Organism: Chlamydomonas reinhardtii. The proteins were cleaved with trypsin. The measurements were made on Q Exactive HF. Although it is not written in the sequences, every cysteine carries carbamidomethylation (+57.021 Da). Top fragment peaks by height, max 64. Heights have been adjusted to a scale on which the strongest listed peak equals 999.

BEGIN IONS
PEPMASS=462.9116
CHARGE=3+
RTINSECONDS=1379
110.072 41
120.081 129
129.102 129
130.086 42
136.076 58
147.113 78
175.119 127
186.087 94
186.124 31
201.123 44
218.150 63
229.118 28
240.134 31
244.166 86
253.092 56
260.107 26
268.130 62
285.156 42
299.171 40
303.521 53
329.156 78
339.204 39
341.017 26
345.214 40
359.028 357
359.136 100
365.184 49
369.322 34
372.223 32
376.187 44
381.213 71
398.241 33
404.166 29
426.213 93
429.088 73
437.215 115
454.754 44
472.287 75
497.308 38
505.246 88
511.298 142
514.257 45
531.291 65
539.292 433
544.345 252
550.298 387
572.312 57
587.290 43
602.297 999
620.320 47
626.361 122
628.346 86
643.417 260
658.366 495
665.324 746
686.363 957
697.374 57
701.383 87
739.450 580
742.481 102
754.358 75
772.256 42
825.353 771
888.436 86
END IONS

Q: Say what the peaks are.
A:
147.113 → y1 +K
244.166 → y2 +P
345.214 → y3 +T
505.246 → y4 +C
602.297 → y5 +P
329.156 → b3 +GRD
426.213 → b4 +P
539.292 → b5 +L
686.363 → b6 +F
129.102 → y1-H2O
130.086 → y1-NH3
511.298 → a5
658.366 → a6
359.136 → PCT internal
120.081 → Imm-F

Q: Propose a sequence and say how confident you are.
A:
1) GRDPLFVPCTPK (secure)